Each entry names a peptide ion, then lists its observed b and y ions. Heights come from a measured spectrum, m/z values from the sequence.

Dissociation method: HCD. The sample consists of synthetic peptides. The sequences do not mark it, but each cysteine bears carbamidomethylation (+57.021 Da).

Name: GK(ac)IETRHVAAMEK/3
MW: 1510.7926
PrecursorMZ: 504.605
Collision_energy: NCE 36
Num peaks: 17
147.11 69 y1
171.11 9 b3(2+)
228.13 97 b2
276.16 100 y2
341.22 8 b3
407.20 13 y3
432.74 23 b7(2+)
478.23 16 y4
482.27 15 b8(2+)
517.79 15 b9(2+)
521.78 36 y9(2+)
549.27 15 y5
553.31 35 b10(2+)
586.30 44 y10(2+)
642.84 89 y11(2+)
727.41 10 b6
864.47 11 b7

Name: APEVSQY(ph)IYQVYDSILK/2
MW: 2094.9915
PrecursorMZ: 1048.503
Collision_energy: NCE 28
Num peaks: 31
147.11 11 y1
169.10 28 b2
260.20 31 y2
298.14 100 b3
373.28 7 y3
397.21 55 b4
460.31 40 y4
484.24 19 b5
575.34 23 y5
612.30 15 b6
738.40 68 y6
806.89 4 y12(2+)
837.47 42 y7
850.40 7 y13(2+)
855.33 27 b7
899.94 3 y14(2+)
965.53 35 y8
968.41 35 b8
1012.98 26 y16(2+)
1128.59 64 y9
1131.48 14 b9
1241.68 32 y10
1259.53 19 b10
1358.60 17 b11
1484.71 30 y11
1521.67 1 b12
1612.77 7 y12
1636.69 3 b13
1699.80 58 y13
1798.87 9 y14
1927.91 3 y15

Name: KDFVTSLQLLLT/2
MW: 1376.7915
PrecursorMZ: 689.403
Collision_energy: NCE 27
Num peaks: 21
120.07 8 y1
233.15 53 y2
244.13 5 b2
346.23 3 y3
391.20 4 b3
396.22 6 b7(2+)
459.32 3 y4
460.25 25 b8(2+)
490.27 21 b4
516.79 55 b9(2+)
573.33 25 b10(2+)
587.38 5 y5
591.31 9 b5
629.87 12 b11(2+)
678.35 6 b6
791.43 20 b7
888.54 3 y8
919.49 51 b8
1032.57 82 b9
1145.66 100 b10
1258.74 8 b11

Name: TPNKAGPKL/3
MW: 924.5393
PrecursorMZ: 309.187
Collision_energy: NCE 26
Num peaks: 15
132.10 12 y1
179.13 3 y3(2+)
199.11 3 b2
260.20 10 y2
285.16 1 b6(2+)
307.21 3 y6(2+)
357.25 15 y3
364.23 19 y7(2+)
397.73 2 b8(2+)
412.75 100 y8(2+)
414.27 30 y4
441.25 3 b4
485.31 31 y5
613.40 30 y6
727.45 50 y7

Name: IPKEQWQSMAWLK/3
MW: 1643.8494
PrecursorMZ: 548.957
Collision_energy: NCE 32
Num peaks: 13
147.11 29 y1
211.14 6 b2
260.20 18 y2
446.28 7 y3
517.31 21 y4
648.35 16 y5
717.86 25 y11(2+)
735.39 57 y6
766.39 100 y12(2+)
863.44 15 y7
1049.52 7 y8
1177.58 6 y9
1306.62 17 y10

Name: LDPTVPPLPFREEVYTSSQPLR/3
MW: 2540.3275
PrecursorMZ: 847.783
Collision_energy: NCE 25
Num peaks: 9
229.12 1 b2
427.22 2 b4
526.29 15 b5
854.94 2 y14(2+)
960.00 3 y16(2+)
1008.53 100 y17(2+)
1058.07 5 y18(2+)
1108.59 1 y19(2+)
1157.12 3 y20(2+)

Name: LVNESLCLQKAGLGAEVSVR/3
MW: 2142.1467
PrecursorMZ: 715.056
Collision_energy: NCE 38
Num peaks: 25
175.12 24 y1
213.16 31 b2
274.19 4 y2
327.20 12 b3
361.22 13 y3
460.29 25 y4
543.28 3 b5
543.82 8 y11(2+)
589.33 13 y5
660.37 13 y6
664.39 4 y13(2+)
717.39 66 y7
744.40 12 y14(2+)
800.95 3 y15(2+)
816.39 1 b7
830.47 14 y8
844.46 6 y16(2+)
887.49 82 y9
958.53 100 y10
966.00 8 y18(2+)
1015.54 1 y19(2+)
1086.63 49 y11
1214.69 28 y12
1327.77 15 y13
1487.80 10 y14

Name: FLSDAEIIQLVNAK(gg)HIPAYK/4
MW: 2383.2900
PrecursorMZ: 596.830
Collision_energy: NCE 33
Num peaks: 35
147.11 13 y1
261.16 20 b2
310.18 21 y2
324.19 2 y7(3+)
348.19 3 b3
364.71 1 y6(2+)
381.21 6 y3
463.22 7 b4
478.27 100 y4
485.78 3 y7(2+)
521.30 10 y8(2+)
534.26 6 b5
578.32 28 y9(2+)
591.35 13 y5
627.85 43 y10(2+)
641.37 2 y16(3+)
663.30 45 b6
684.39 57 y11(2+)
728.41 14 y6
748.42 57 y12(2+)
776.38 28 b7
804.96 52 y13(2+)
861.51 21 y14(2+)
889.47 7 b8
926.03 9 y15(2+)
961.55 9 y16(2+)
970.55 8 y7
1002.55 5 b17(2+)
1017.53 2 b9
1019.06 4 y17(2+)
1041.58 8 y8
1062.58 2 y18(2+)
1155.63 16 y9
1254.70 8 y10
1367.78 5 y11